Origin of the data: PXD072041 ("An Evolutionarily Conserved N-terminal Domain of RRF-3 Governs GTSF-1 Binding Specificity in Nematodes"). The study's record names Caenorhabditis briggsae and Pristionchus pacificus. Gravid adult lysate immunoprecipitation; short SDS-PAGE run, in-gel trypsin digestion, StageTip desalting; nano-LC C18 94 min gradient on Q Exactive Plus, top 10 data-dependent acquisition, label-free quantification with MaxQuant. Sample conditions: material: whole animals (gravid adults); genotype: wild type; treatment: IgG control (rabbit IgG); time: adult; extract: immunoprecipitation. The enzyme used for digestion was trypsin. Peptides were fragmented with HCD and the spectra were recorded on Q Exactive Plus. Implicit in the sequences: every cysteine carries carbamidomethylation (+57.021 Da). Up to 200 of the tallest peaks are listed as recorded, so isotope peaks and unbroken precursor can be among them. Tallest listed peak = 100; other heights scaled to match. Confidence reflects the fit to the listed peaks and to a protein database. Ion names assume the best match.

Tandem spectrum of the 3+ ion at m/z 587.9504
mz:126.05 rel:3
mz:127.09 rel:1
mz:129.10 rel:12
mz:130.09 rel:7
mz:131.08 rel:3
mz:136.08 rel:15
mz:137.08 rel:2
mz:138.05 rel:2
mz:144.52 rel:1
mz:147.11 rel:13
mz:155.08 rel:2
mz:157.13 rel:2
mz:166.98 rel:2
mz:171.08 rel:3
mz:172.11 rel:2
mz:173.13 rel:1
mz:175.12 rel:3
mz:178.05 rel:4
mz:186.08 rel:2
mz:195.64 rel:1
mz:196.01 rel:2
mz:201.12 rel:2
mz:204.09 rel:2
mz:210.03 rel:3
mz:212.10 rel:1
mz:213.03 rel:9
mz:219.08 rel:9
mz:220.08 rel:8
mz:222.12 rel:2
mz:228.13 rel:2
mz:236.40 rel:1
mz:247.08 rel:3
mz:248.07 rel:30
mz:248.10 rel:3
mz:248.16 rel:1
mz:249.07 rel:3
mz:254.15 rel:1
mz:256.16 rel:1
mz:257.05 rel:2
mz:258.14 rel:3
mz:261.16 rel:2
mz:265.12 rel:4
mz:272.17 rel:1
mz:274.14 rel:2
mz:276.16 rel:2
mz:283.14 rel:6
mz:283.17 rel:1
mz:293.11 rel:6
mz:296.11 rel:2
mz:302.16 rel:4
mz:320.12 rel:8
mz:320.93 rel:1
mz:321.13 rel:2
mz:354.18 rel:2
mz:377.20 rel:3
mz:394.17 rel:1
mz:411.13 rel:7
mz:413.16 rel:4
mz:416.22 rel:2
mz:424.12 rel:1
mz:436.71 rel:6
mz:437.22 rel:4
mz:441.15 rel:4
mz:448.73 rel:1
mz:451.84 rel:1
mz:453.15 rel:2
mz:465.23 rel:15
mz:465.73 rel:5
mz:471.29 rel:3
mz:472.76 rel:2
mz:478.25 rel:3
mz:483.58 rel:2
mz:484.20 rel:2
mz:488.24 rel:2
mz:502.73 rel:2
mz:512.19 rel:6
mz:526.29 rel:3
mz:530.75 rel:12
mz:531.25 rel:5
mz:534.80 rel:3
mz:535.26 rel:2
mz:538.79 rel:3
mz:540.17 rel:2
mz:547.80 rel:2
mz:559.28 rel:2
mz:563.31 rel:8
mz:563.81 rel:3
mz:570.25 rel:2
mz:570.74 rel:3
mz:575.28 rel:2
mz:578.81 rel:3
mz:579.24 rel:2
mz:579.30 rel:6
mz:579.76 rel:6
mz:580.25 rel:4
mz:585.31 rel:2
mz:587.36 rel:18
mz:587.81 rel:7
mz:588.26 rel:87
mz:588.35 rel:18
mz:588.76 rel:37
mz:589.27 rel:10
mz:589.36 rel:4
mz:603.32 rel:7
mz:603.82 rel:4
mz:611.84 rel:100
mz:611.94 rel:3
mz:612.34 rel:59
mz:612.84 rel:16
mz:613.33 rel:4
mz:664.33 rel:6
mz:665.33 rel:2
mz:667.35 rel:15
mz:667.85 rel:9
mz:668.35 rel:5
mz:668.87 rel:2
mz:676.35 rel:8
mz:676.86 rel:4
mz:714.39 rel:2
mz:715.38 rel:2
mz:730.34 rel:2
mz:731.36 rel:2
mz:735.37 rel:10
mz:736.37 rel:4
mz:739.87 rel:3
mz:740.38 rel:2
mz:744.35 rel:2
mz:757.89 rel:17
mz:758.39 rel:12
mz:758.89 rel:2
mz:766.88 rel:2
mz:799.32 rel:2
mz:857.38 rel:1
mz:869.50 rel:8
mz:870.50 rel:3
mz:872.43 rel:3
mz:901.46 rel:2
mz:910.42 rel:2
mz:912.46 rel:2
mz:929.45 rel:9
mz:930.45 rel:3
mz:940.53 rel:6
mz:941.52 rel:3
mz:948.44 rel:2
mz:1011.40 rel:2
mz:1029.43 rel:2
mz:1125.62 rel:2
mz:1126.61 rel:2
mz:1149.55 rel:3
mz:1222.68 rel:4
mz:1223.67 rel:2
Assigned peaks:
147.11: y_1
471.29: y_4
869.50: y_8
940.53: y_9
534.80: y_10²⁺
1125.62: y_11
563.31: y_11²⁺
1222.68: y_12
611.84: y_12²⁺
676.35: y_13²⁺
757.89: y_14²⁺
248.07: b_2
411.13: b_3
540.17: b_4
129.10: y_1-H2O
130.09: y_1-NH3
526.29: y_10-NH3²⁺
603.32: y_12-NH3²⁺
667.35: y_13-H2O²⁺
220.08: a_2
127.09: internal PG-CO
155.08: internal PG
212.10: internal PN
228.13: internal NL
265.12: internal YE-CO
283.14: internal PGQ
293.11: internal YE
354.18: internal PGQA
453.15: internal CYE
136.08: Imm-Y
137.08: Imm-Y M+1
249.07: b_2 M+1
563.81: y_11²⁺ M+1
603.82: y_12-NH3²⁺ M+1
612.34: y_12²⁺ M+1
612.84: y_12²⁺ M+2
613.33: y_12²⁺ M+3
667.85: y_13-H2O²⁺ M+1
668.35: y_13-H2O²⁺ M+2
676.86: y_13²⁺ M+1
870.50: y_8 M+1
941.52: y_9 M+1
1223.67: y_12 M+1
Proposed sequence: SCYEPGQAGNARPNLK
Reliability: 99%
Also possible: -
PTMs: only the fixed ones
Chemical formula: C73H116N24O25S
Mass error: +1.7 ppm
Explained intensity: 46%
Bonds covered: 9 of 15
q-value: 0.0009
From protein: Carboxypeptidase (WBGene00090070, A0A2A6BFV7)
Position in protein: 848-863
Protein's organism: Pristionchus pacificus
Probable co-eluting peptide: DMGHAWTTEK, 2+, precursor 588.26. Ions: b_2 247.08, y_2 276.16, y_3 377.20, b_4 441.15, y_4 478.25, b_5 512.19, y_5 664.33, y_6 735.37, b_7 799.32, y_7 872.43, y_8 929.45